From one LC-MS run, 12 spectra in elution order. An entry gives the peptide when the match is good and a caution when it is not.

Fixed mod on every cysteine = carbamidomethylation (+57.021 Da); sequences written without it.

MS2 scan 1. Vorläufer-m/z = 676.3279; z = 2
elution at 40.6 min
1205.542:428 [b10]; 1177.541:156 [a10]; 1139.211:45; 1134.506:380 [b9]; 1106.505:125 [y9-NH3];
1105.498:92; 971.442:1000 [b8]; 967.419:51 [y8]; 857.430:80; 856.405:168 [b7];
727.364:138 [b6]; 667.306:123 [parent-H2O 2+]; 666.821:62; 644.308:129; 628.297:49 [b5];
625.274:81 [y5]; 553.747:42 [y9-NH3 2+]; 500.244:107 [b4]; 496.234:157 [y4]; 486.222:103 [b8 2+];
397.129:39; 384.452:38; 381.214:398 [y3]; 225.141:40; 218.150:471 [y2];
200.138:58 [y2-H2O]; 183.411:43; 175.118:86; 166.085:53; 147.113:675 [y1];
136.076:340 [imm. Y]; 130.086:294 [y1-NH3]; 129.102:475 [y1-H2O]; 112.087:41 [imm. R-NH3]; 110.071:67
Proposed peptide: VERDQVEDYAK
Chance of being right: 99%

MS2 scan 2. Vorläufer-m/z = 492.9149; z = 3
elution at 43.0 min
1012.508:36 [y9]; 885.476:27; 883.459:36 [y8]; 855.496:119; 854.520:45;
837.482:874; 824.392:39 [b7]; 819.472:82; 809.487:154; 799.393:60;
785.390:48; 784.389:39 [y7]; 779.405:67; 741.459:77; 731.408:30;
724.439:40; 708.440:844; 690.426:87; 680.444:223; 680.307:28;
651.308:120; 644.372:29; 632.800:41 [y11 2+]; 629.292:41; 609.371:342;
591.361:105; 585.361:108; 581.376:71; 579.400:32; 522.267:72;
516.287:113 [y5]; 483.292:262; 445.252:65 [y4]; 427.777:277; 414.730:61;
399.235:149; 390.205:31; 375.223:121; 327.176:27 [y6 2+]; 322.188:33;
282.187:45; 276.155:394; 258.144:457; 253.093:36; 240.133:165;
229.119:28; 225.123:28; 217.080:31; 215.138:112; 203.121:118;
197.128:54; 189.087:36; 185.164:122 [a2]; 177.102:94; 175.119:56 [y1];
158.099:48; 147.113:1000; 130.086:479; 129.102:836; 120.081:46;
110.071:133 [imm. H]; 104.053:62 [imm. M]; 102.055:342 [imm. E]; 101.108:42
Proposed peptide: VLDHEVMHAAAQR
Chance of being right: 90%
Apparently also in the isolation window: EIRPIVEK [z=2] - 147.11 -> y1, 276.16 -> y2, 375.22 -> y3, 399.24 -> b3, 585.36 -> y5, 609.37 -> b5, 708.44 -> b6, 741.46 -> y6, 837.48 -> b7

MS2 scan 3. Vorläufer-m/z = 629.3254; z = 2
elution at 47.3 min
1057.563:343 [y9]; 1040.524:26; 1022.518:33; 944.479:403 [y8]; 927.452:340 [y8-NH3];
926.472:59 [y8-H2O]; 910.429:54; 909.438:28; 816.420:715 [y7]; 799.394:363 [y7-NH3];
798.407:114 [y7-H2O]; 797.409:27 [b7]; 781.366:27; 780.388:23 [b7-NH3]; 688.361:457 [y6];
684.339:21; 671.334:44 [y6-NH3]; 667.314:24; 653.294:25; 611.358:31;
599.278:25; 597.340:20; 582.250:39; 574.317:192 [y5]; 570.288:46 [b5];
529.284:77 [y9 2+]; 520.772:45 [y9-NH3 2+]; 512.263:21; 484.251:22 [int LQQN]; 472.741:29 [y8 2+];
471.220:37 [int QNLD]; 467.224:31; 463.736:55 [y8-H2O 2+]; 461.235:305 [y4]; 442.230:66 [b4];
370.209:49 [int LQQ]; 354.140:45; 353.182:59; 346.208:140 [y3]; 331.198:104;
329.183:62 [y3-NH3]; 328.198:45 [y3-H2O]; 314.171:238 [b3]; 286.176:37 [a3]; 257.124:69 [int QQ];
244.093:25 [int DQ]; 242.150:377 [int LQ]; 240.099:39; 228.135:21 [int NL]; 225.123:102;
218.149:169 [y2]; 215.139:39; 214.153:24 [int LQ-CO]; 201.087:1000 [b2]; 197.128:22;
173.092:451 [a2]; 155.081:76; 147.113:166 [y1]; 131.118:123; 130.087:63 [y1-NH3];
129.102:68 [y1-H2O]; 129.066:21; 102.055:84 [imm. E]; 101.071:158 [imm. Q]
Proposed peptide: AELQQNLDQAK
Chance of being right: 99%

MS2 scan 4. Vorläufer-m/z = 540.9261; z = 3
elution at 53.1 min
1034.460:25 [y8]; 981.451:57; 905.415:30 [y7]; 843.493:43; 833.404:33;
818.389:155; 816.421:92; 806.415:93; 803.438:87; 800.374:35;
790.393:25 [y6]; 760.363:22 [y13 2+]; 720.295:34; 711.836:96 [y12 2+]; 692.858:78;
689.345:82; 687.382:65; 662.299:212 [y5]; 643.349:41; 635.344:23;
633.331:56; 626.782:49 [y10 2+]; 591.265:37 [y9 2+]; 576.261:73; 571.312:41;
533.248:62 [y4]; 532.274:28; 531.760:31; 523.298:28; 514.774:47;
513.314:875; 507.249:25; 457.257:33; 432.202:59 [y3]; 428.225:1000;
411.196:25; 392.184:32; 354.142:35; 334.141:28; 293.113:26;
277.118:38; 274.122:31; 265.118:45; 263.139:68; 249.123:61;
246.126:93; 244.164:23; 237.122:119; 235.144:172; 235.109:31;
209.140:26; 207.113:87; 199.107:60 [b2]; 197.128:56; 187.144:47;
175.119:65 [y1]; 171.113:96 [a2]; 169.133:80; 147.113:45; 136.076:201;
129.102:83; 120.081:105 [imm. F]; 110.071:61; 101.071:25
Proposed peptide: TPVAAFEDKETPCR
Chance of being right: 99%
Apparently also in the isolation window: VYELGDEAGK [z=2] - 147.11 -> y1, 263.14 -> b2, 392.18 -> b3, 576.26 -> y6, 689.35 -> y7, 818.39 -> y8, 981.45 -> y9

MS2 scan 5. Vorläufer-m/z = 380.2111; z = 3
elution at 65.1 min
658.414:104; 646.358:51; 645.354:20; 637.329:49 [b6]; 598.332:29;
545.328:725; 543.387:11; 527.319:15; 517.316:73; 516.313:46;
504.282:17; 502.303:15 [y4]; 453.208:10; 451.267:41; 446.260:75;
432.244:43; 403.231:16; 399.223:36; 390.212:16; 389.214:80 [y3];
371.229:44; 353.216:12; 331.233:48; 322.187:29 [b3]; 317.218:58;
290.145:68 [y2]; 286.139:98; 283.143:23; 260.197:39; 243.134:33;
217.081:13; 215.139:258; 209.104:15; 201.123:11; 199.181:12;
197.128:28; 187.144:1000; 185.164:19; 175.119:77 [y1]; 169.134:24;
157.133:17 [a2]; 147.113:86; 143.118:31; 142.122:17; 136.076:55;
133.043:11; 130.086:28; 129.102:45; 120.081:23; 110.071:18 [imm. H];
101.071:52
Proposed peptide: LAHLSDLVDR
Chance of being right: 90%

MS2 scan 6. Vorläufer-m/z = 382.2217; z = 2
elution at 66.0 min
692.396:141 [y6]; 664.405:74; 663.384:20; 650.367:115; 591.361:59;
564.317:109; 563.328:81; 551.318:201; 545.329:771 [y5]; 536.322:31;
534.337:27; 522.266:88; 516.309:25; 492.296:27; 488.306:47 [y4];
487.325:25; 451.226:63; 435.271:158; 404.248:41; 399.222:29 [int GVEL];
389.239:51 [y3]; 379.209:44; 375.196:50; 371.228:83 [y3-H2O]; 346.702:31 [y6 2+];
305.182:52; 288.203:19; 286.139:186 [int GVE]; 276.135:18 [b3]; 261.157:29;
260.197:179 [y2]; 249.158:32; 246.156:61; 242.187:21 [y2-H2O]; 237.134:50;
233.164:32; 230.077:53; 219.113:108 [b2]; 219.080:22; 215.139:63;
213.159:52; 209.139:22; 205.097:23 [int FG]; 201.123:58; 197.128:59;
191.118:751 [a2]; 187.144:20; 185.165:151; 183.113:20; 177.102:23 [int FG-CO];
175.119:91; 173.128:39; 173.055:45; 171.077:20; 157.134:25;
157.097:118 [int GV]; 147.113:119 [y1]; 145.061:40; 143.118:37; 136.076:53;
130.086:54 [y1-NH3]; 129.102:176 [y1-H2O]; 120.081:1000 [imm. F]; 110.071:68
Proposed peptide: AFGVELK
Chance of being right: 99%

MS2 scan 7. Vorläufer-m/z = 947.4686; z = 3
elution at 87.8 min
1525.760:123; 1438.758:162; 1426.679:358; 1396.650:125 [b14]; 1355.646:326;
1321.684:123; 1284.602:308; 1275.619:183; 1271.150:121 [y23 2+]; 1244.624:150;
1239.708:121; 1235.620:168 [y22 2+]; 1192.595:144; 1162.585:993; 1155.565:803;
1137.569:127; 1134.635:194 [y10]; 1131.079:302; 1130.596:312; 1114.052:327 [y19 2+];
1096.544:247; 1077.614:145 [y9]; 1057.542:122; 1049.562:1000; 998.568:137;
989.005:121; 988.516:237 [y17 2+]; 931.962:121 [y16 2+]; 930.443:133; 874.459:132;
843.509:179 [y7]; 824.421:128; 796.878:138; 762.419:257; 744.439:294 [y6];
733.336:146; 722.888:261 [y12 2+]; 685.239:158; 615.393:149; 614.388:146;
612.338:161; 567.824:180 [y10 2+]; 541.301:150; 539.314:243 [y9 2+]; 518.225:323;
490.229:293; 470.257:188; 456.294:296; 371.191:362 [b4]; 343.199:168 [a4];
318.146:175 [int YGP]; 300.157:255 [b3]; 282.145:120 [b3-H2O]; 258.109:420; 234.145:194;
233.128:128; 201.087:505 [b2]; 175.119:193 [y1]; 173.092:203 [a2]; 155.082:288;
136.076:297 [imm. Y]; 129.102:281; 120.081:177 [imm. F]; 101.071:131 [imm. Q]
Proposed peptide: EAVASGVNHIDTSDFYGPHVTNQIIR
Chance of being right: 90%

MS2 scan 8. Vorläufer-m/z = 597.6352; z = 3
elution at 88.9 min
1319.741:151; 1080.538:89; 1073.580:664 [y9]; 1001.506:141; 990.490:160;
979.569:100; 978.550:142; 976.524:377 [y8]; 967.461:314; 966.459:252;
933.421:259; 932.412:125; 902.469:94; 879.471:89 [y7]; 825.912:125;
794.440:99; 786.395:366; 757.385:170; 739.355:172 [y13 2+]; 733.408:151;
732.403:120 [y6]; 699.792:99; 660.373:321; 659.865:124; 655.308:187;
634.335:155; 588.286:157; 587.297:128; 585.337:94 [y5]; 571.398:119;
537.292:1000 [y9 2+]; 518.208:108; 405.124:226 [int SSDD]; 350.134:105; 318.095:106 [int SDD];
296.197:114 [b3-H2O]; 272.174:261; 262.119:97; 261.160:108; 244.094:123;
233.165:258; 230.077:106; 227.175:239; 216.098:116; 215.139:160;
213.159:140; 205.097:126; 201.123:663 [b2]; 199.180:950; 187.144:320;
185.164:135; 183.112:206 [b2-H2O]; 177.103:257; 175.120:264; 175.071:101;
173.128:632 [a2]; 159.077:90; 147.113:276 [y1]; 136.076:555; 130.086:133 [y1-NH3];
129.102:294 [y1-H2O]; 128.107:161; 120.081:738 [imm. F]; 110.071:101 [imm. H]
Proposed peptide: VTISSDDPPFFHTSLK
Chance of being right: 99%

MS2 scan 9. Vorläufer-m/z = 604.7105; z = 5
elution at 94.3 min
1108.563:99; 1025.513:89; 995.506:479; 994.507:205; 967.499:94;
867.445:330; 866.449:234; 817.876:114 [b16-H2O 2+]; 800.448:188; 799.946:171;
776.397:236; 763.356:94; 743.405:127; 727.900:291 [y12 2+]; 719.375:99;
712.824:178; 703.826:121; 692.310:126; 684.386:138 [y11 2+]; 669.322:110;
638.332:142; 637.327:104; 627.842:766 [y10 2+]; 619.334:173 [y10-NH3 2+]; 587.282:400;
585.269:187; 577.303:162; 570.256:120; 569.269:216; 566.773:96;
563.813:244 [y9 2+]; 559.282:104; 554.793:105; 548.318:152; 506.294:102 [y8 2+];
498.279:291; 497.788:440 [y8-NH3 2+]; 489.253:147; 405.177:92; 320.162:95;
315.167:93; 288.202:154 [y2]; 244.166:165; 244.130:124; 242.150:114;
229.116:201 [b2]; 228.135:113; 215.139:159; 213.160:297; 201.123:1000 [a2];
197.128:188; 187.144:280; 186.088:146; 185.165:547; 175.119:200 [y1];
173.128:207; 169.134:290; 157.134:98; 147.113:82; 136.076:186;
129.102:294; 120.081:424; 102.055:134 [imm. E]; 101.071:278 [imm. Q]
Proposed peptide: DIPVMSGKHESDTPASIQDDLLRPELR
Chance of being right: 45%
Other possibilities: DIPVMSGKHESDTPASIQDDLLRPEIR, probability 45%

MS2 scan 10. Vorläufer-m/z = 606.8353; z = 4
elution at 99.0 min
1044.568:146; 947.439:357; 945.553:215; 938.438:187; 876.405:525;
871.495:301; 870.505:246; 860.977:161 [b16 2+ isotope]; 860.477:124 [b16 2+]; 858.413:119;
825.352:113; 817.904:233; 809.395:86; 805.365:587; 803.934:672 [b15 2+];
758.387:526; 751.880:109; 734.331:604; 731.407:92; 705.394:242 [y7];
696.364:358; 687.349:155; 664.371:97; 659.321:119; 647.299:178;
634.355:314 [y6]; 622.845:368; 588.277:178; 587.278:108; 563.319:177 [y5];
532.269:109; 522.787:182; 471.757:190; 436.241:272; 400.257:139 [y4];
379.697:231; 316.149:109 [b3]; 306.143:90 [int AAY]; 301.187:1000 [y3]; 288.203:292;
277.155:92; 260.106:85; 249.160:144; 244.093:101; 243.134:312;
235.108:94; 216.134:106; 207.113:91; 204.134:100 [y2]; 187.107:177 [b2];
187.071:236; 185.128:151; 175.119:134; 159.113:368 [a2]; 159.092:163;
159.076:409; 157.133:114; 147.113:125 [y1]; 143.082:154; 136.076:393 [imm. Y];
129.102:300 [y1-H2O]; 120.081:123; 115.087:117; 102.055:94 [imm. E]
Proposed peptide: SVEMSKPVPRPGILDIAAYVPGK
Chance of being right: 90%
Apparently also in the isolation window: VCSQLVALAAASDEDIR [z=3] - 175.12 -> y1, 260.11 -> b2, 288.20 -> y2, 532.27 -> y4, 588.28 -> b5, 647.30 -> y5, 687.35 -> b6, 734.33 -> y6, 758.39 -> b7, 805.37 -> y7, 876.41 -> y8, 947.44 -> y9

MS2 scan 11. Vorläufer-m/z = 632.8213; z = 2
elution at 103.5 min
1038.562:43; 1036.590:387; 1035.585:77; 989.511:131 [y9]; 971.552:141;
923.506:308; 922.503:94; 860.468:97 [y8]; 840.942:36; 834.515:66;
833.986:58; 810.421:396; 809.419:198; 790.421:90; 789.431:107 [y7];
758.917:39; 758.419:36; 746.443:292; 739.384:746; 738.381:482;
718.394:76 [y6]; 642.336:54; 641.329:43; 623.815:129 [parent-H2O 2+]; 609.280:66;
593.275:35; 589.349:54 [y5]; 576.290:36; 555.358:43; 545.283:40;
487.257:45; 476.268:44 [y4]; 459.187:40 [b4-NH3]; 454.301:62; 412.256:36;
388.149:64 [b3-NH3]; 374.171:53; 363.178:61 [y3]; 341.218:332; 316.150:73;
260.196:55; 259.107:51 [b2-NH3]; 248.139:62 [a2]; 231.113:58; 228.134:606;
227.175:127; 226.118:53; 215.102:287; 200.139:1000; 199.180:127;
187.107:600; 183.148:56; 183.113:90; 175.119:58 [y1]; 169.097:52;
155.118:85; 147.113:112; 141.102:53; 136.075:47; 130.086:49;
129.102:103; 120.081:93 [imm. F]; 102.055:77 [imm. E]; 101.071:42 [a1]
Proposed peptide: QFEAAELLGMR
Chance of being right: 90%
Apparently also in the isolation window: NILLAPPSYFK [z=2] - 147.11 -> y1, 228.13 -> b2, 341.22 -> b3, 454.30 -> b4, 641.33 -> y5, 738.38 -> y6, 809.42 -> y7, 922.50 -> y8, 1035.59 -> y9

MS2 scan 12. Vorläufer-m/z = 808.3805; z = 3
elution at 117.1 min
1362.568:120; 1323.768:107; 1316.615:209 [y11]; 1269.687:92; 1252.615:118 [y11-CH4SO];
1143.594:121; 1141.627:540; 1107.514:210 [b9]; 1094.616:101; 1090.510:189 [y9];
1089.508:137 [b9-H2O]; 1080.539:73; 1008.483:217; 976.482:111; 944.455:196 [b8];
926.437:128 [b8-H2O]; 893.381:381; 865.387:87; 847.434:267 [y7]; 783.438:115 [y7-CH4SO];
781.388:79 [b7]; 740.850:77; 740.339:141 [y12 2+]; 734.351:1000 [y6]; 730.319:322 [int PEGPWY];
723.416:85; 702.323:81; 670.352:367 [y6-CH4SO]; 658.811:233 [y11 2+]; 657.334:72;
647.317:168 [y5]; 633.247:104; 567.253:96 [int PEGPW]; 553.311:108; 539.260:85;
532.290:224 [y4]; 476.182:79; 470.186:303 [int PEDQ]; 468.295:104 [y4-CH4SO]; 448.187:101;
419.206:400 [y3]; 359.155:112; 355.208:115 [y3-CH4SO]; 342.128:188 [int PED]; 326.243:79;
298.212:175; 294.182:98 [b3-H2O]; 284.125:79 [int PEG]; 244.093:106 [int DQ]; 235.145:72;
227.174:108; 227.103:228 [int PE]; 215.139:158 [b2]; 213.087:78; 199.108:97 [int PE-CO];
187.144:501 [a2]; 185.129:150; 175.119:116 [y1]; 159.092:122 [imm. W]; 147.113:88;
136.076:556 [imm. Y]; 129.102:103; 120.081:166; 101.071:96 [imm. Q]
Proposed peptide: TLPEGPWYYPEDQISDLPM[+15.9949]R
Chance of being right: 99%

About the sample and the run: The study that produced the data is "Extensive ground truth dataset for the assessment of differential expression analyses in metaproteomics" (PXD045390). Protease for the digest: trypsin. Spectra were acquired by HCD fragmentation; the instrument was Orbitrap Exploris 480.